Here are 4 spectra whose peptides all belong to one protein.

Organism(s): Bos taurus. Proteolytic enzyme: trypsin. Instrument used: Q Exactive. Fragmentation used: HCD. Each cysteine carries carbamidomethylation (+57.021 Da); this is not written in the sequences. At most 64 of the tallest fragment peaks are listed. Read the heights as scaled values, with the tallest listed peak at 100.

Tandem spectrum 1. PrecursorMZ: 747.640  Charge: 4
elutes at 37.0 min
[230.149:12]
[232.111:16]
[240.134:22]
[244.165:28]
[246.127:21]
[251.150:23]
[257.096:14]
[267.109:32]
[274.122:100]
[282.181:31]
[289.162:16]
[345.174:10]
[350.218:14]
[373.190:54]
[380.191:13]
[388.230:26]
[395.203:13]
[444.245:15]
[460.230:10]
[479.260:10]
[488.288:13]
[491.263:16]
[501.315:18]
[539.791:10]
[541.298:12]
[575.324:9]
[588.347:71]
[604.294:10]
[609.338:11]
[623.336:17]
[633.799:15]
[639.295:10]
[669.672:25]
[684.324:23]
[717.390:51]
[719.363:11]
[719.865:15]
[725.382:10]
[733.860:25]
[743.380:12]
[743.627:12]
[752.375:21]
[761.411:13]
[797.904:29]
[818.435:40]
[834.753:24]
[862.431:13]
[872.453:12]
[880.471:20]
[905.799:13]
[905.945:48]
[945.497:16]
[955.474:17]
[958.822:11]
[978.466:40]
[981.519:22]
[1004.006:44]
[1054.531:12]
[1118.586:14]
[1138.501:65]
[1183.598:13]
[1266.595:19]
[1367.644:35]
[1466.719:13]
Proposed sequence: LCVLHEKTPVSEKVTKCCTESLVNR, probability 90%
What each peak is:
KT internal	230.149
a2	246.127
LH internal	251.150
HE internal	267.109
b2	274.122
y2	289.162
VLH internal	350.218
b3	373.190
LHE internal	380.191
y3	388.230
HEK internal	395.203
VSEK internal	444.245
VLHE internal	479.260
b8++	491.263
y4	501.315
b9++	539.791
PVSEK internal	541.298
y5	588.347
y15+++	604.294
b5	623.336
y10++	633.799
y17+++	669.672
y11++	684.324
y6	717.390
y24++++	719.363
y12++	733.860
precursor-NH3++++	743.380
precursor-NH3++++ iso1	743.627
b6	752.375
b13++	761.411
y13++	797.904
y7	818.435
y21+++	834.753
y14++	862.431
y22+++	872.453
b7	880.471
y15++	905.945
y16++	955.474
y24+++	958.822
y8	978.466
b8	981.519
y17++	1004.006
y18++	1054.531
y19++	1118.586
y9	1138.501
y10	1266.595
y11	1367.644
y12	1466.719

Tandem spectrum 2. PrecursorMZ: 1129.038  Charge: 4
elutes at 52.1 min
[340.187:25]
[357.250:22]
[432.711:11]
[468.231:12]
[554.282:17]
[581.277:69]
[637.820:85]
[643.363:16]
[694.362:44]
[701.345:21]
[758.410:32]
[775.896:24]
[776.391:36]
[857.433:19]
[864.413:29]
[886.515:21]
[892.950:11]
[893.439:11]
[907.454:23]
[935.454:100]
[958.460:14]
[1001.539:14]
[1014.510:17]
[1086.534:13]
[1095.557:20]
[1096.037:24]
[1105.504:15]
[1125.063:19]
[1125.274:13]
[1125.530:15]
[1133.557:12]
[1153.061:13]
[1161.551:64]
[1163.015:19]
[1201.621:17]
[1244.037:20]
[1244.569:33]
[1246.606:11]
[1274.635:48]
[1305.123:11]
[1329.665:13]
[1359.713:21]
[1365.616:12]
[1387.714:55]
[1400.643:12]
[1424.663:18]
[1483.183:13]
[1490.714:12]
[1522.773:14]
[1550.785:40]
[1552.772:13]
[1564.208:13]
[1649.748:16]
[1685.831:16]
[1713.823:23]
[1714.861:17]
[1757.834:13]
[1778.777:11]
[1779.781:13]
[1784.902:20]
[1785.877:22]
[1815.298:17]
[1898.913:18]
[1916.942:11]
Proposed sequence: RHPYFYAPELLYYANKYNGVFQECCQAEDKGACLLPK, probability 99%
What each peak is:
PEL internal	340.187
y3	357.250
b6++	432.711
b7++	468.231
b4	554.282
b9++	581.277
b10++	637.820
b11++	694.362
b5	701.345
y7	758.410
b12++	775.896
b12++ iso1	776.391
b13++	857.433
b6	864.413
y8	886.515
b14++	892.950
a7	907.454
b7	935.454
y9	1001.539
b8-H2O	1014.510
b17-H2O++	1086.534
b17++	1095.557
y19++	1105.504
a9	1133.557
b9	1161.551
y11	1201.621
y21++	1244.037
b10	1274.635
y12	1329.665
a11	1359.713
b11	1387.714
y24++	1400.643
a12	1522.773
b12	1550.785
y14	1649.748
b13	1713.823
y15	1778.777
y15 iso1	1779.781
b14	1784.902
b15	1898.913

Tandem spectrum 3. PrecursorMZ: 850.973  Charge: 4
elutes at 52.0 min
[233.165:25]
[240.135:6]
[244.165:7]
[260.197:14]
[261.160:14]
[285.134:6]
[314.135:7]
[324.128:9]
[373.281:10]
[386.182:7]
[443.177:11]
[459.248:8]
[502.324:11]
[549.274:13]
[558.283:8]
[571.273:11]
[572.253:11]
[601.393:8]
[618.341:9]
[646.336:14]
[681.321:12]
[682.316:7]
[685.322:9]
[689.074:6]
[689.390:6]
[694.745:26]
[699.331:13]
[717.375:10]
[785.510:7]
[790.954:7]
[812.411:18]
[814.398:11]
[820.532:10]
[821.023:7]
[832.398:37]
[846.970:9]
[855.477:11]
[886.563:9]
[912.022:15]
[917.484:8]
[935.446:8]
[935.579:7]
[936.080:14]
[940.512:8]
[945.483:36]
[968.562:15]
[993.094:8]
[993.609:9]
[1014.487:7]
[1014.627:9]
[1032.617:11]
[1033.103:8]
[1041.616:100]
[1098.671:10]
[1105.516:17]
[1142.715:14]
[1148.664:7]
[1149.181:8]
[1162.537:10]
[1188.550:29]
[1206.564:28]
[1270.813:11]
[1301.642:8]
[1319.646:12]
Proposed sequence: LFTFHADICTLPDTEKQIKKQTALVELLK, probability 99%
What each peak is:
a2	233.165
y2	260.197
b2	261.160
FH internal	285.134
PDT internal	314.135
y3	373.281
TFH internal	386.182
PDTE internal	443.177
y4	502.324
PDTEK internal	571.273
y5	601.393
a5	618.341
b5	646.336
y18+++	694.745
PDTEKQ internal	699.331
b6	717.375
y7	785.510
b7-H2O	814.398
y14++	820.532
b7	832.398
y8	886.563
a8	917.484
y16++	935.579
y16++ iso1	936.080
b8	945.483
y17++	993.094
y9	1014.627
y18-H2O++	1032.617
y18-NH3++	1033.103
y18++	1041.616
b9	1105.516
y10	1142.715
b10-H2O	1188.550
b10	1206.564
y11	1270.813
b11-H2O	1301.642
b11	1319.646

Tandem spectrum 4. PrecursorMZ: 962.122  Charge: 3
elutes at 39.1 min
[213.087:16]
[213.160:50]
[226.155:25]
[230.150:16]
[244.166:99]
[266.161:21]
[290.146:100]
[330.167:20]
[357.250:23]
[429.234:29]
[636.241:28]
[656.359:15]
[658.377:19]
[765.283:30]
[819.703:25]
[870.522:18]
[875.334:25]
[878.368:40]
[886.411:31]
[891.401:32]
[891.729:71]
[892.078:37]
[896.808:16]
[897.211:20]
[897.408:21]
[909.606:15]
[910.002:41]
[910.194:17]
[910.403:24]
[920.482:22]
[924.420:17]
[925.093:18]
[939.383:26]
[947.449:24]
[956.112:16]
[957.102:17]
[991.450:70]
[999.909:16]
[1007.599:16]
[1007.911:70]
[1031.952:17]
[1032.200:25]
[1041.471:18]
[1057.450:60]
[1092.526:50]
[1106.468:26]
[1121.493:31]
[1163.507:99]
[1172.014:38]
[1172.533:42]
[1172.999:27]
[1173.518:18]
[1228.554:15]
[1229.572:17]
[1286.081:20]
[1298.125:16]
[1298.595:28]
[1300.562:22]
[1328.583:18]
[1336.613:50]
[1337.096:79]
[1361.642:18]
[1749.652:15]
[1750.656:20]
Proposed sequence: LVTDLTKVHKECCHGDLLECADDR, probability 99%
What each peak is:
b2	213.160
TK internal	230.150
HK internal	266.161
y2	290.146
TDL internal	330.167
b4	429.234
y5	636.241
y6	765.283
b8	870.522
y14++	875.334
y7	878.368
y22+++	891.401
y22+++ iso1	891.729
y23+++	924.420
y15++	939.383
b16++	947.449
precursor-H2O+++	956.112
y8	991.450
b9	1007.599
y16++	1007.911
y17++	1057.450
y9	1106.468
y18++	1121.493
y10	1163.507
y19++	1172.014
y20++	1228.554
y21++	1286.081
y11	1300.562
y22++	1336.613
y14	1749.652
y14 iso1	1750.656

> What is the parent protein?
Albumin (ALB, P02769).

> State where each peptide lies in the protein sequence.
RHPYFYAPELLYYANKYNGVFQECCQAEDKGACLLPK (168-204), LVTDLTKVHKECCHGDLLECADDR (257-280), LCVLHEKTPVSEKVTKCCTESLVNR (483-507), LFTFHADICTLPDTEKQIKKQTALVELLK (529-557).

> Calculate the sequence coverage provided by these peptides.
Residue count: 115 covered of 607 total (19%).